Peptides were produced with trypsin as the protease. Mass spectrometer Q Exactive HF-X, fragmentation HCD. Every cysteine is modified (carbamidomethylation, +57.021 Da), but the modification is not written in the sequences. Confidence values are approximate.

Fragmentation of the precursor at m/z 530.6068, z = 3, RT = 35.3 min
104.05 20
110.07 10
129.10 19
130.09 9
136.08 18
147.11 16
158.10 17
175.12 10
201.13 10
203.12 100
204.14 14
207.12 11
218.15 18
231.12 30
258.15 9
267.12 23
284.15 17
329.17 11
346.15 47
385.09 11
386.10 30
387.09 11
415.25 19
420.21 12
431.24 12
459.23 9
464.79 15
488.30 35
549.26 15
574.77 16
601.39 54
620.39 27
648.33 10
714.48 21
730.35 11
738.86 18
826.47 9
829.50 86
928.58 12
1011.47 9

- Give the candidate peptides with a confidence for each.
  INTLHEAYVESEGK (99%)

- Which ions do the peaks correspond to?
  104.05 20 ?
110.07 10 immonium H
129.10 19 y1-H2O
130.09 9 y1-NH3
136.08 18 immonium Y
147.11 16 y1
158.10 17 ?
175.12 10 ?
201.13 10 ?
203.12 100 ?
204.14 14 y2
207.12 11 ?
218.15 18 ?
231.12 30 ?
258.15 9 ?
267.12 23 ?
284.15 17 ?
329.17 11 ?
346.15 47 ?
385.09 11 ?
386.10 30 ?
387.09 11 ?
415.25 19 ?
420.21 12 y4
431.24 12 ?
459.23 9 ?
464.79 15 ?
488.30 35 ?
549.26 15 y5
574.77 16 y10^2
601.39 54 ?
620.39 27 ?
648.33 10 y6
714.48 21 ?
730.35 11 y13-NH3^2
738.86 18 y13^2
826.47 9 ?
829.50 86 ?
928.58 12 ?
1011.47 9 y9
Looks chimeric with: MVDIIANKR (2+), giving y1 175.12, b2 231.12, b3 346.15, b4 459.23, y4 488.30, y5 601.39, y6 714.48, y7 829.50